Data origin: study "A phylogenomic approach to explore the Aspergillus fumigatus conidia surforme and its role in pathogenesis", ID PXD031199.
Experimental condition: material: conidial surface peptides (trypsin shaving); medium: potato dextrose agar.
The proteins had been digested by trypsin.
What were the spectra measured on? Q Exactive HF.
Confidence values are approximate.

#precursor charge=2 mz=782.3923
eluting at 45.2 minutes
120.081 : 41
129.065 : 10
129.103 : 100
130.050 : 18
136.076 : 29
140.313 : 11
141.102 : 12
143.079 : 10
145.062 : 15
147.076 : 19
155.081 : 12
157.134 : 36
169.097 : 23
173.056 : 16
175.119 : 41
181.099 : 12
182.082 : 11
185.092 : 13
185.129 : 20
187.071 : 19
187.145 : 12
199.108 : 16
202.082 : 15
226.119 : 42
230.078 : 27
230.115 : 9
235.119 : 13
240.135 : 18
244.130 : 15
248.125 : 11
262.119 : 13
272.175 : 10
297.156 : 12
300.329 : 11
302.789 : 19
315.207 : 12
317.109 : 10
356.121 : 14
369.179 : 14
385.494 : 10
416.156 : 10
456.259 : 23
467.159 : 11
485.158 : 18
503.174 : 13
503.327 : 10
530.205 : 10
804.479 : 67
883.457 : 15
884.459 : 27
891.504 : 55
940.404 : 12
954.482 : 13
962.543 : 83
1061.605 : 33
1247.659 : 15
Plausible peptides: {"DGGSGEVASPFGSLKR": 0.99}
Precursor mass error: +0.7 ppm | Share of listed intensity explained: 39% | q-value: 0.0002
Interpreted peaks:
120.081 : 41 immonium F
129.065 : 10 n/a
129.103 : 100 n/a
130.050 : 18 n/a
136.076 : 29 n/a
140.313 : 11 n/a
141.102 : 12 n/a
143.079 : 10 n/a
145.062 : 15 a2
147.076 : 19 n/a
155.081 : 12 n/a
157.134 : 36 n/a
169.097 : 23 n/a
173.056 : 16 b2
175.119 : 41 y1
181.099 : 12 n/a
182.082 : 11 n/a
185.092 : 13 n/a
185.129 : 20 n/a
187.071 : 19 n/a
187.145 : 12 n/a
199.108 : 16 n/a
202.082 : 15 a3
226.119 : 42 n/a
230.078 : 27 b3
230.115 : 9 n/a
235.119 : 13 n/a
240.135 : 18 n/a
244.130 : 15 n/a
248.125 : 11 n/a
262.119 : 13 n/a
272.175 : 10 n/a
297.156 : 12 n/a
300.329 : 11 n/a
302.789 : 19 n/a
315.207 : 12 n/a
317.109 : 10 b4
356.121 : 14 b5-H2O
369.179 : 14 n/a
385.494 : 10 n/a
416.156 : 10 n/a
456.259 : 23 n/a
467.159 : 11 n/a
485.158 : 18 b6-H2O
503.174 : 13 b6
503.327 : 10 y4
530.205 : 10 n/a
804.479 : 67 y7
883.457 : 15 n/a
884.459 : 27 n/a
891.504 : 55 y8
940.404 : 12 n/a
954.482 : 13 n/a
962.543 : 83 y9
1061.605 : 33 y10
1247.659 : 15 n/a